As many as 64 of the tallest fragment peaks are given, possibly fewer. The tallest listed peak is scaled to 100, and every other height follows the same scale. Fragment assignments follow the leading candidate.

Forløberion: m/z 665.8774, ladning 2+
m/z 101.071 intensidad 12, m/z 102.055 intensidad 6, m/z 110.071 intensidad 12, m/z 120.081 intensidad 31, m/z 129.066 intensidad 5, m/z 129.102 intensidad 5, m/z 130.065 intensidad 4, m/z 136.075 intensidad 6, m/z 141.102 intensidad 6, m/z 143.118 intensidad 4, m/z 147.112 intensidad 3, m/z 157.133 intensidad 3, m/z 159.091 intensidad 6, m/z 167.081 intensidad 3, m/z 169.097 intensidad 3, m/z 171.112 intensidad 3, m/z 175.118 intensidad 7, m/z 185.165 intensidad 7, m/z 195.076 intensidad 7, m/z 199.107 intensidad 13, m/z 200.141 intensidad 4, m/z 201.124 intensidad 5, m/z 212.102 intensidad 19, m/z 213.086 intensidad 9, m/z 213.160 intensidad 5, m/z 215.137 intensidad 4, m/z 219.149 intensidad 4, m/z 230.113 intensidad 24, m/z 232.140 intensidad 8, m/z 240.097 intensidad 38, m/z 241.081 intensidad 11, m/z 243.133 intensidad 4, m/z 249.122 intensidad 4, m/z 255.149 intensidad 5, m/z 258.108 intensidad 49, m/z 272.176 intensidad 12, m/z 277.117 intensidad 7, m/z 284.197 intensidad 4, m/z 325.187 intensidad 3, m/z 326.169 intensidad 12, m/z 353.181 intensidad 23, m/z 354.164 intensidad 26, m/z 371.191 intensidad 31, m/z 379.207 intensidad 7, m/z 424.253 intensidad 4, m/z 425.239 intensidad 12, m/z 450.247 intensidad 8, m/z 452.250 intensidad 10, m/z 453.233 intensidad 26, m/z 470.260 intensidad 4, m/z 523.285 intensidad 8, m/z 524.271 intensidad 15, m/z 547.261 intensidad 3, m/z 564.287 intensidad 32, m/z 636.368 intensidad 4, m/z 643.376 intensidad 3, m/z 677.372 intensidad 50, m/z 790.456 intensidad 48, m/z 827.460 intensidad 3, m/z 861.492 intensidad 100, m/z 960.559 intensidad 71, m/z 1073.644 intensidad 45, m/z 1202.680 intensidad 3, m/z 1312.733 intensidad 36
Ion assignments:
a_1 101.07
imm E 102.06
imm F 120.08
int. VA-CO 143.12
int. VA 171.11
y_1 175.12
int. IV-CO 185.17
int. IV 213.16
int. EI-CO 215.14
a_2 230.11
y_2 232.14
b_2-H2O 240.10
b_2-NH3 241.08
int. EI 243.13
b_2 258.11
int. IVA 284.20
b_3-H2O 353.18
b_3-NH3 354.16
b_3 371.19
y_3 379.21
y_4 450.25
b_4-H2O 452.25
b_4-NH3 453.23
b_4 470.26
b_5-H2O 523.29
b_5-NH3 524.27
y_5-NH3 547.26
y_5 564.29
b_6-H2O 636.37
y_6 677.37
y_7 790.46
y_8 861.49
y_9 960.56
y_10 1073.64
y_11 1202.68
Ranked matches:
#1 QEIVALLNAFGR - 99%
Modified residues: none
Chemical formula: C60H99N17O17
Monoisotopic mass: 1329.7405 Da
Share of listed intensity explained: 77%
Backbone bonds with an ion: 11 of 11

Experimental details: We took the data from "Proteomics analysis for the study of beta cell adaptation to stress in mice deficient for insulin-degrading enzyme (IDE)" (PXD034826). The material is from Mus musculus. Sample conditions: strain: NOD; material: pancreatic islets. Proteins were subjected to digestion with trypsin. Note that the instrument was timsTOF. Peaks come from MaxQuant's processed lists, in which most multiply charged fragments are given as 1+.